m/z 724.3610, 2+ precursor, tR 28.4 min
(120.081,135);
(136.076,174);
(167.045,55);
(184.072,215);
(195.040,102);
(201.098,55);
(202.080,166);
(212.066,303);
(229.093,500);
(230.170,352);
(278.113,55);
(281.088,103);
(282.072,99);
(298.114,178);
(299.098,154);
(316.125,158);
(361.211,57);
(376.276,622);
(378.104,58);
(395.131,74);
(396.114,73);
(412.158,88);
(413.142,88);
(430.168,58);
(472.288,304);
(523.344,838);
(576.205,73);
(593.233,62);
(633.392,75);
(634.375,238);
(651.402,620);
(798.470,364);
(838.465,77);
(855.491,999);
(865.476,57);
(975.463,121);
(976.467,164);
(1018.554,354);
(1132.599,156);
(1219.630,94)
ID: NNSNYGFQFK(+229.16)
Est. probability: 99%
Other contenders: nothing close
Formula: C63[13C]4H95N16[15N]O19
Monoisotopic mass: 1446.7095 Da
Explained intensity: 85%
Bond coverage: 8 of 9
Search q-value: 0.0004
Observed mass: 1446.707 Da
Residues the ladder does not order: none
What each peak is:
120.081	imm F
136.076	imm Y
184.072	int NS-H2O
201.098	a2+
202.080	int NS
212.066	b2-NH3+
229.093	b2+
230.170	cleaved tag
278.113	int NY
298.114	b3-H2O+
299.098	b3-NH3+
316.125	b3+
376.276	y1+
412.158	b4-H2O+
413.142	b4-NH3+
430.168	b4+
523.344	y2+
576.205	b5-NH3+
593.233	b5+
633.392	y3-H2O+
634.375	y3-NH3+
651.402	y3+
798.470	y4+
838.465	y5-NH3+
855.491	y5+
1018.554	y6+
1132.599	y7+
1219.630	y8+

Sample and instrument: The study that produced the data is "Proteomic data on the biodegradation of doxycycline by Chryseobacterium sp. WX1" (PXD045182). The sample was taken from Chryseobacterium sp. P567. Protease for the digest: trypsin. Tandem mass spectra were obtained on Orbitrap Exploris 480 by means of HCD fragmentation.